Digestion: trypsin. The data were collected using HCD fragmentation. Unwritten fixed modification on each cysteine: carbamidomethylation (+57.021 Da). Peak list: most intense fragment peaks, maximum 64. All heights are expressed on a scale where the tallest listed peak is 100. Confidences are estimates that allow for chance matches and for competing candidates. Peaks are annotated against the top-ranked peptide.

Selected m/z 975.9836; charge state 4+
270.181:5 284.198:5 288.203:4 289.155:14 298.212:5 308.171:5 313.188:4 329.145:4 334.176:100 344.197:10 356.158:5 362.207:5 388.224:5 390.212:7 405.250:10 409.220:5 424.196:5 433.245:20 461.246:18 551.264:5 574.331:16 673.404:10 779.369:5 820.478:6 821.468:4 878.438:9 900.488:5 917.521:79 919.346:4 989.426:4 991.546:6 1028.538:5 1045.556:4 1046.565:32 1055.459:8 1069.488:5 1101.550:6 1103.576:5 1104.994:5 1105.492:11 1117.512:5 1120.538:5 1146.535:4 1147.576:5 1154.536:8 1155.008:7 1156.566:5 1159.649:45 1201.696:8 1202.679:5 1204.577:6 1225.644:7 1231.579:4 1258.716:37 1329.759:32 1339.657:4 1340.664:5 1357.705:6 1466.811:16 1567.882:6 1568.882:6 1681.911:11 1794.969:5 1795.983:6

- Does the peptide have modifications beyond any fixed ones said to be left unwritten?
  Yes, namely oxidation on M14.

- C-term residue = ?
  Arginine, symbol R.

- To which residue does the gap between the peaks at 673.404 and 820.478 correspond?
  For a gap of 147.074, the match is phenylalanine (F), with residue mass 147.068.

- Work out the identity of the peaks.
  m/z 390.21: y3 +TNR
m/z 461.25: y4 +A
m/z 574.33: y5 +I
m/z 673.40: y6 +V
m/z 820.48: y7 +F
m/z 917.52: y8 +P
m/z 1046.57: y9 +E
m/z 1159.65: y10 +I
m/z 1258.72: y11 +V
m/z 1329.76: y12 +A
m/z 1466.81: y13 +H
m/z 1567.88: y14 +T
m/z 1681.91: y15 +N
m/z 1794.97: y16 +L
m/z 334.18: b3 +AYV
m/z 433.25: b4 +V
m/z 1147.58: b29 3+
m/z 900.49: y8-NH3
m/z 1028.54: y9-H2O
m/z 405.25: a4
m/z 284.20: int(AVI)
m/z 298.21: int(VVV)
m/z 308.17: int(HAV)
m/z 313.19: int(VVN)
m/z 329.15: int(VND)
m/z 344.20: int(PFV)
m/z 362.21: int(YVV)
m/z 409.22: int(THAV)
m/z 424.20: int(NTHA)
m/z 1568.88: y14 isotope
m/z 1795.98: y16 isotope

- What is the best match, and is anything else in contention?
  AYVVVNDSCYHQLM[+15.9949]SHWLNTHAVIEPFVIATNR (prob. 0.98)